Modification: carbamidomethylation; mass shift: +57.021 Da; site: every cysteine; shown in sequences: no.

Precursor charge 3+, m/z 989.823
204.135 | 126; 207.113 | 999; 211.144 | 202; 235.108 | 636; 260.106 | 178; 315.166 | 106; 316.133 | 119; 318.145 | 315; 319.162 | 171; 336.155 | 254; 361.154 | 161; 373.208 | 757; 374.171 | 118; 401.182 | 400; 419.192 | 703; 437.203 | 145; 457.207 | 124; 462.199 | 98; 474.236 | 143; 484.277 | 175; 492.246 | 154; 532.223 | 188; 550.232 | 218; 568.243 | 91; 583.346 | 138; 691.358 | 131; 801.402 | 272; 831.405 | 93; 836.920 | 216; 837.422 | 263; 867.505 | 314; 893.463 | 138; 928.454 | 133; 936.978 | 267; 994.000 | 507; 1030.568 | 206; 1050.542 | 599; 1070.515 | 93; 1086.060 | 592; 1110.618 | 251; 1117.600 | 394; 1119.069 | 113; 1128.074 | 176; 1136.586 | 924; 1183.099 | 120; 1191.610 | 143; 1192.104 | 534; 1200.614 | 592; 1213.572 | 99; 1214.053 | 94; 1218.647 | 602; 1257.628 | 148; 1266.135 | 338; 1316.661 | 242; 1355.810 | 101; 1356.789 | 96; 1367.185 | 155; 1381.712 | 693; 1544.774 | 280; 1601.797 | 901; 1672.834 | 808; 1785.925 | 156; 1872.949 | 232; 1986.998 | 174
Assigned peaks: 373.21 = y3 +PEK; 583.35 = y5 +PI; 867.51 = y8 +GAR; 1030.57 = y9 +Y; 1117.60 = y10 +S; 1218.65 = y11 +T; 1381.71 = y12 +Y; 691.36 = y12++; 1544.77 = y13 +Y; 1601.80 = y14 +G; 801.40 = y14++; 1672.83 = y15 +A; 836.92 = y15++; 1785.93 = y16 +L; 893.46 = y16++; 1872.95 = y17 +S; 936.98 = y17++; 1987.00 = y18 +N; 994.00 = y18++; 1050.54 = y19++ +L; 1086.06 = y20++ +A; 1136.59 = y21++ +T; 1200.61 = y22++ +Q; 1266.14 = y23++ +M; 1316.66 = y24++ +T; 1367.19 = y25++ +T; 235.11 = b2 +SF; 336.16 = b3 +T; 437.20 = b4 +T; 568.24 = b5 +M; 1128.07 = y21-NH3++; 1191.61 = y22-H2O++; 1192.10 = y22-NH3++; 1257.63 = y23-NH3++; 318.15 = b3-H2O; 419.19 = b4-H2O; 550.23 = b5-H2O; 207.11 = a2; 211.14 = internal-PI; 260.11 = internal-MQ; 315.17 = internal-LNS; 361.15 = internal-TMQ; 462.20 = internal-TTMQ; 837.42 = y15++ M+1
First choice: SFTTMQTALNSLAGYYTSYGARPIPEK - high
Molecular formula: C133H203N33O42S
Explained intensity: 85%
Bond coverage: 20 of 26
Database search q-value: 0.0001
Source protein: Photosystem II lipoprotein Psb27 (psb27, P74367)
Position in protein: 88-114

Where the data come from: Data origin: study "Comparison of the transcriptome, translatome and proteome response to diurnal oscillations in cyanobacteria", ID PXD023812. In terms of species, the sample is from Synechocystis sp. PCC 6803 substr. GT-I. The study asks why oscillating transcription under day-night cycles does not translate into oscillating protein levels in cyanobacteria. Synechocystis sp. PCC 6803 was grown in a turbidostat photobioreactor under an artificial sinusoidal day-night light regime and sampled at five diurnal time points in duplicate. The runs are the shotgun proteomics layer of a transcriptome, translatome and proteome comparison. Experimental condition: strain: PCC 6803 substrain GT-I; material: cells; medium: BG-11; setting: turbidostat photobioreactor, artificial day-night light regime, 7% CO2. Proteolytic enzyme: trypsin. The peptide ions were fragmented by HCD; the mass spectrometer was Q Exactive HF.